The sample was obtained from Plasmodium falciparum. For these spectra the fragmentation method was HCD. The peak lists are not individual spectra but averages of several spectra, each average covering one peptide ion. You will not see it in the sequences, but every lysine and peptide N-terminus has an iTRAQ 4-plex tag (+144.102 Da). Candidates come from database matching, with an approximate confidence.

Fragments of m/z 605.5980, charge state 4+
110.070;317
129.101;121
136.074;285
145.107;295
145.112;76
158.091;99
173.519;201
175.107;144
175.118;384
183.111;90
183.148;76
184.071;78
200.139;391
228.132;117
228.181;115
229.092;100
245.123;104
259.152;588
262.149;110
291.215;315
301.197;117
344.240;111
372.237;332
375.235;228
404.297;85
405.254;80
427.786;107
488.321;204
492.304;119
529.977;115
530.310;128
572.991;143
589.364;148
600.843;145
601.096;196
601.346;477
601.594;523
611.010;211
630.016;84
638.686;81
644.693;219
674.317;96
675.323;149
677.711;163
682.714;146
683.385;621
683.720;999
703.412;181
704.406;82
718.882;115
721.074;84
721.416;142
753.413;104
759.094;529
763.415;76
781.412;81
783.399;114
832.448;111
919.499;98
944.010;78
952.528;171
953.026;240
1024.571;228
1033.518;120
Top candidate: NIPLKEMKSNENTIISR, 0.99
Chemical formula: C96[13C]9H183N28[15N]3O31S
Theoretical neutral mass: 2418.3630 Da
Intensity explained: 61%
Peak annotations:
- 683.72: y15+++ iso1
- 683.39: y15+++
- 259.15: b1
- 601.59: parent-NH3++++ iso1
- 601.35: parent-NH3++++
- 175.12: y1
- 372.24: b2
- 145.11: tag ion
- 375.24: y3
- 1024.57: y15++
- 644.69: b13+++
- 611.01: b12+++
- 488.32: y4
- 601.10: parent-H2O++++
- 703.41: y6
- 589.36: y5
- 572.99: b11+++
- 721.42: y16+++ iso1
- 530.31: b10+++ iso1
- 1033.52: y9
- 492.30: b6++
- 529.98: b10+++
- 718.88: y11++
- 783.40: y12++
- 344.24: a2
- 832.45: y7
- 262.15: y2
- 427.79: b5++
- 245.12: y2-NH3
- 158.09: y1-NH3
- 919.50: y13++
- 721.07: y16+++
- 704.41: y6 iso1